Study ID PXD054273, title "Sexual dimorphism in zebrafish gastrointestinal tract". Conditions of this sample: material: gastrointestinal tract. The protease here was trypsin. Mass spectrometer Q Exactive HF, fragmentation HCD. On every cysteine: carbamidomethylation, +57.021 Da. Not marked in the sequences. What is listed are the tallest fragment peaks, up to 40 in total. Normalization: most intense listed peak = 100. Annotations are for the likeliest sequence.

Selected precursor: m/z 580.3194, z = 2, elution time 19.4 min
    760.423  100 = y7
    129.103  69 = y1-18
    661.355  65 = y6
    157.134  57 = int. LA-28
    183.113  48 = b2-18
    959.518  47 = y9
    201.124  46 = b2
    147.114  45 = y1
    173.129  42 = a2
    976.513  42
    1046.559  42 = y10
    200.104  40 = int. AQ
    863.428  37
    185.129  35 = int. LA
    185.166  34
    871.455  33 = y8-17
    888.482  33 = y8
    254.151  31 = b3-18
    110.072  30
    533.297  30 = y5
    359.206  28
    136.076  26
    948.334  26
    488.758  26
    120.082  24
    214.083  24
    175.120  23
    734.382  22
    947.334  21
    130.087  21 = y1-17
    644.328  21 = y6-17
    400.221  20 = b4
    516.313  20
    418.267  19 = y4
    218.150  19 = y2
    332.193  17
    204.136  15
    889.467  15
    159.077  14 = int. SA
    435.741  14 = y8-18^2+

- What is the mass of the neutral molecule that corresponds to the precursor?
  1158.624 Da. Working: subtract the proton mass 1.00728 from the m/z, then multiply by 2.

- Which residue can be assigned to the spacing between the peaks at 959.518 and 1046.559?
  Gap of 87.041 observed, consistent with residue mass 87.032 for serine (S).

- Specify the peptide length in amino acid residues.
  Its length is 11 residues.

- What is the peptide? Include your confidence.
  1. LSAQVQDSLAK | almost certain, 99%

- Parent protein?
  Antigen peptide transporter 1 (tap1, A0AC58HLI0), residues 327 to 337.

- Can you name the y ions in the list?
  y1, y2, y4, y5, y6, y7, y8, y9 and y10.